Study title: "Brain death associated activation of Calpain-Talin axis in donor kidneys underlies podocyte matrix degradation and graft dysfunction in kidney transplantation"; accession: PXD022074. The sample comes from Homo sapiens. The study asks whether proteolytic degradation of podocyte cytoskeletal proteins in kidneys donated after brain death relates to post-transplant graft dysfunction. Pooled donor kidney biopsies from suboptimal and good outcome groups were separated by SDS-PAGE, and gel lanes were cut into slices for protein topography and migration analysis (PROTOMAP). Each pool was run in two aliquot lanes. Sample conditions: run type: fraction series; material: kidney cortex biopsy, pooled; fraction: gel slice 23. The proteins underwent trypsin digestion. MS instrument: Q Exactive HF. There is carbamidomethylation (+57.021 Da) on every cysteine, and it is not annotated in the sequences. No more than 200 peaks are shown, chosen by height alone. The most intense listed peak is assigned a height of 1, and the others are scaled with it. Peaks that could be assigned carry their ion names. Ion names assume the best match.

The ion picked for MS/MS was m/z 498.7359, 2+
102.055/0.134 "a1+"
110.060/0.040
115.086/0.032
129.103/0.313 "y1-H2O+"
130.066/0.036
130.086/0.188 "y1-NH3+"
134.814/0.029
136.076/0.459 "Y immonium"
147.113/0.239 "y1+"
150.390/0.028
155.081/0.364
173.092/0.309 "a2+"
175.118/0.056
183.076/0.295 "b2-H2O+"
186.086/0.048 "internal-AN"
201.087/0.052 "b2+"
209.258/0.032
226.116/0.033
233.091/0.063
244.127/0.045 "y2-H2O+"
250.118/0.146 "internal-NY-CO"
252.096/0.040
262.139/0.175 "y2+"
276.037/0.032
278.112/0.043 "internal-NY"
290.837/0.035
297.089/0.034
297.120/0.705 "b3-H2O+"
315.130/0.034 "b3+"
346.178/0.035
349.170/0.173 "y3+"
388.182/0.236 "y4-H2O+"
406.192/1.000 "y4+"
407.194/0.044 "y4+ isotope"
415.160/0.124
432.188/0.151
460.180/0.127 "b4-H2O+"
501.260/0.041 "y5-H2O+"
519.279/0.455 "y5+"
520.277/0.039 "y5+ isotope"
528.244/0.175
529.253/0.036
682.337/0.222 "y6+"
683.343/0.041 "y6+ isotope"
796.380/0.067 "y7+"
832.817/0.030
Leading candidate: EANYIGSDK
Match confidence: 99%
Formula: C42H65N11O17
Precursor mass error: +1.3 ppm
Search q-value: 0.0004
Order taken from the database: E1-A2